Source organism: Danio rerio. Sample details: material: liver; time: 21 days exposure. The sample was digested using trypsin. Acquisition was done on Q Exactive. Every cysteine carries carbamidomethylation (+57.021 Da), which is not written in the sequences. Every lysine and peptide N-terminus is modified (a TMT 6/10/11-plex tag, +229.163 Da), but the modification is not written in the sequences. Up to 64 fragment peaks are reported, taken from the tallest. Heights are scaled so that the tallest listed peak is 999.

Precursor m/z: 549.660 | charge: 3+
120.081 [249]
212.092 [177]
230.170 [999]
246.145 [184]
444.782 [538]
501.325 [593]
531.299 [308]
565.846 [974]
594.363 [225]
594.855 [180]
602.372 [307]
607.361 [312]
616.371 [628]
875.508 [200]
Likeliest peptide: VSDKLETAVNL
Match confidence: very high
Chemical formula: C67[13C]8H129N15[15N]2O23 | Bonds covered: 6 of 10 | Source protein: Non-selective voltage-gated ion channel VDAC2 (vdac2, Q8AWD0) | Precursor neutral mass: 1645.958 Da | Specificity: one end was not made by the enzyme | Order not fixed by the main ion series: V1-D3, A8-V9, N10-L11
Matched peaks:
ion	m/z
tag ion	230.17
b(6)²⁺	565.85
b(7)²⁺	616.37
b(5)²⁺	501.33
b(4)²⁺	444.78
b(7)-H2O²⁺	607.36
b(3)	531.30
y(2)	246.15